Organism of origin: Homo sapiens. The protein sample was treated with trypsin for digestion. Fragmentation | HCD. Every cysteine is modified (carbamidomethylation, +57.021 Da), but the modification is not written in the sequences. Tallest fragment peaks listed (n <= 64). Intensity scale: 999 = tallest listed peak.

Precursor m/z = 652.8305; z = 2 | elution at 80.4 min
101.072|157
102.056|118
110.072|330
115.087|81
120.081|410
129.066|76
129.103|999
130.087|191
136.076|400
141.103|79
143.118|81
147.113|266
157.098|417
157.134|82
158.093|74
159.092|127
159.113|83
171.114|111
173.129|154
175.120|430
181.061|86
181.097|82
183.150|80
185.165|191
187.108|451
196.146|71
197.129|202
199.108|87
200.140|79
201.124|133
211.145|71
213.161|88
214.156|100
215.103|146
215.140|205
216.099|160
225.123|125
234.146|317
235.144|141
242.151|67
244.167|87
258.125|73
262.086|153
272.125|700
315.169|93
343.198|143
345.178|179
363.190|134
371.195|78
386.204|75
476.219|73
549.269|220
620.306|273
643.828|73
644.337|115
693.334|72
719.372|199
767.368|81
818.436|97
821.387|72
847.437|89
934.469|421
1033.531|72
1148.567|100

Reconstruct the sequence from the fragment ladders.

The 2+ precursor at m/z 652.8305 corresponds to a neutral mass of 1303.646 Da.

Starting from water plus a proton (19.018), the y series reads from the C-terminus:
y1 147.113: +128.095 = K
y2 234.146: +87.033 = S
y3 363.190: +129.044 = a gap consistent with E
y4 549.269: +186.079 = W
y5 620.306: +71.037 = A
y6 719.372: +99.066 = V
y7 847.437: +128.065 = Q
y8 934.469: +87.032 = S
y9 1033.531: +99.062 = V
y10 1148.567: +115.036 = D
Final y -> MH+: 156.09 = a gap that fits R, or G + V (order open)

b ions read from the N-terminal end; the starting point is a proton (1.007):
b? 157.098: +156.091 = a gap that fits R, or G + V (order open)
b? 272.125: +115.027 = D
b? 371.195: +99.070 = V

Sequence with mass gaps: [gap 156.091]DVSQVAW[gap 129.044]SK.

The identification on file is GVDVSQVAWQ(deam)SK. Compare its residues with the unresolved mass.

156.091 Da is GV, whose residues add up to 156.090.
129.044 Da is Q(deam), whose residues add up to 129.043.
Peptide mass: 1303.641 Da (calculated).

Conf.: 99%
Labelled peaks: a2 (129.103) | b3 (272.125) | int(VS) (187.108) | y8 (934.469) | b2 (157.098) | y2 (234.146) | y5 (620.306) | y1 (147.113) | y4 (549.269) | y6 (719.372) | y1-NH3 (130.087) | y3-H2O (345.178) | int(SQ) (216.099) | Imm-Q (101.072) | int(VD) (215.103) | a4 (343.198) | y3 (363.190) | Imm-W (159.092) | int(VA) (171.114) | y10 (1148.567) | int(VSQ) (315.169) | y7 (847.437) | int(VS-CO) (159.113) | int(VA-CO) (143.118) | b4 (371.195) | int(SQVA) (386.204) | p-H2O++ (643.828) | int(AW) (258.125) | y9 (1033.531)